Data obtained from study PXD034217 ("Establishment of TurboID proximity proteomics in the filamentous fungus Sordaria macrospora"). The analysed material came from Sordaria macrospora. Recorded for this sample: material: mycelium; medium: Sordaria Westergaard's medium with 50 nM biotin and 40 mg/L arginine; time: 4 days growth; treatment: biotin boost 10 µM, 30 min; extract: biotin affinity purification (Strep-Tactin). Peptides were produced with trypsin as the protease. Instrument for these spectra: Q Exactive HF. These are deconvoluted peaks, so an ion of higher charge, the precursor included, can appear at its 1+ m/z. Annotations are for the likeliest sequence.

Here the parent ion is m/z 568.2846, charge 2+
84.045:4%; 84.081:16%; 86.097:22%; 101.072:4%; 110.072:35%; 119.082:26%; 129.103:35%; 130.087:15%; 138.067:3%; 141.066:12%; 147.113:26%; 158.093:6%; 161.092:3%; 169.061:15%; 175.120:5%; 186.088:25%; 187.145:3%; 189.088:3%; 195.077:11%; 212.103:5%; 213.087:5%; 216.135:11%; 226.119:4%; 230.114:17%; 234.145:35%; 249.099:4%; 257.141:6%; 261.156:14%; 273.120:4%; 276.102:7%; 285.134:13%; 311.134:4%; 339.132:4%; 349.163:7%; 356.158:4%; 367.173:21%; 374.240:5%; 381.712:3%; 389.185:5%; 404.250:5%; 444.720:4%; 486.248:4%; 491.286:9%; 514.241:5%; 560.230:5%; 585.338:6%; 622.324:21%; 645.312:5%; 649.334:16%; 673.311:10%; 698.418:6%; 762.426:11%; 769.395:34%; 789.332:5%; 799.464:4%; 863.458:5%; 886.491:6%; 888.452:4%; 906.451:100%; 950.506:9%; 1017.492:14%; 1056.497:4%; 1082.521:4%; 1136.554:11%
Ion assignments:
mz,ion
147.113,y1 +K
234.145,y2 +S
404.250,y4 +GI
491.286,y5 +S
622.324,y6 +M
769.395,y7 +F
906.451,y8 +H
230.114,b2 +TQ
367.173,b3 +H
514.241,b4 +F
789.332,b7 +MSG
129.103,y1-18
130.087,y1-17
216.135,y2-18
444.720,y8-18^2
1017.492,y9-17
212.103,b2-18
213.087,b2-17
349.163,b3-18
486.248,a4
257.141,internal HF-28
276.102,internal MSG
285.134,internal HF
389.185,internal MSGI
84.045,imm Q-17
84.081,imm K-17
86.097,imm L/I
101.072,imm Q
110.072,imm H
Candidate sequences: {"TQHFMSGISK": "near certain, 99%"}
Modifications: none
Precursor mass error: +4.8 ppm
Explained intensity: 65%
Cleavages seen: 8 of 9
Neutral mass: 1134.555 Da
Residues whose order the peaks leave open: T1-Q2